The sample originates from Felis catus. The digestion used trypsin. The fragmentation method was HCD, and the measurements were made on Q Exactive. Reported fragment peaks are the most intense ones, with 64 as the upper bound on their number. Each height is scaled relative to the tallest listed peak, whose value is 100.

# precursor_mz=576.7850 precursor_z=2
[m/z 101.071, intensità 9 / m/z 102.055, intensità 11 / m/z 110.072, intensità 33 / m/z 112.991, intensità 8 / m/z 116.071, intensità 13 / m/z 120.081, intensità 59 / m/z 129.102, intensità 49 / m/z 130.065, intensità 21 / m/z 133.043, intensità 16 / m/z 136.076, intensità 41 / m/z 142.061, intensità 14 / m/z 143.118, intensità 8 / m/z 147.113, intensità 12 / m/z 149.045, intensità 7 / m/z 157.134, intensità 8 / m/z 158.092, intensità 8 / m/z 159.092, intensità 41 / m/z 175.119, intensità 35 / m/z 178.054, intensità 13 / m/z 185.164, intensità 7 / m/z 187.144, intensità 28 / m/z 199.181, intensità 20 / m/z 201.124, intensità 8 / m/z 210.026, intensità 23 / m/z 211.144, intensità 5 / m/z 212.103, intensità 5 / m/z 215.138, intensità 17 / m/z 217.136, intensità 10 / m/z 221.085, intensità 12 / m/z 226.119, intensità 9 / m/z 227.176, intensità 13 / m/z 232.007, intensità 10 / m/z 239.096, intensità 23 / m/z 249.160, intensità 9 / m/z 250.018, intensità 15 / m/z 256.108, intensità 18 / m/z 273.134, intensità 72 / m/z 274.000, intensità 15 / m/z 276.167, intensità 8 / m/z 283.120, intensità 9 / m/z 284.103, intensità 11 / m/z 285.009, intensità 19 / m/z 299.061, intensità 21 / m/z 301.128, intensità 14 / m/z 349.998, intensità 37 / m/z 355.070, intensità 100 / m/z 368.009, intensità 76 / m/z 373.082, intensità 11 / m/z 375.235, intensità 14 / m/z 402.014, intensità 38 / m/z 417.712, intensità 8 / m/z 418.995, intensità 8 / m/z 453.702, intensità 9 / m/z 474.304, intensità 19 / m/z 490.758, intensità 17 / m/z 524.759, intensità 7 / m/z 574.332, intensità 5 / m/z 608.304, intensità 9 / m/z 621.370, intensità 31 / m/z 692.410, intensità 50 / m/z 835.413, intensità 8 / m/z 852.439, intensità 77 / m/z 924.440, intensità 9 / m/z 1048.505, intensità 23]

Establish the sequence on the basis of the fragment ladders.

From precursor m/z 576.7850 and charge 2+, the neutral mass comes to 1151.555 Da.

y ladder from the C-terminus, baseline water + proton = 19.018:
y1 175.119: +156.101 = R
y2 276.167: +101.048 = T
y3 375.235: +99.068 = V
y4 474.304: +99.069 = V
y5 621.370: +147.066 = F
y6 692.410: +71.040 = A
y7 852.439: +160.029 = C(+57.02)
How far from the last y ion to MH+? 300.12 = a gap that fits H + Y, or N + W (order open)

Together the steps give (300.12 Da)C[Carbamidomethyl]AFVVTR, with each open stretch written as its mass.

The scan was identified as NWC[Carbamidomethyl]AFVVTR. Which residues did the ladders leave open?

300.12 = NW (calculated 300.122)
The whole peptide comes to 1151.555 Da, against 1151.555 measured.

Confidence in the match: 0.99
Explained peaks: 120.081 (F immonium), 133.043 (C(cam) immonium), 158.092 (y1-NH3), 159.092 (W immonium), 175.119 (y1), 273.134 (a2), 276.167 (y2), 283.120 (b2-H2O), 284.103 (b2-NH3), 301.128 (b2), 375.235 (y3), 417.712 (y7-H2O^2), 474.304 (y4), 621.370 (y5), 692.410 (y6), 835.413 (y7-NH3), 852.439 (y7)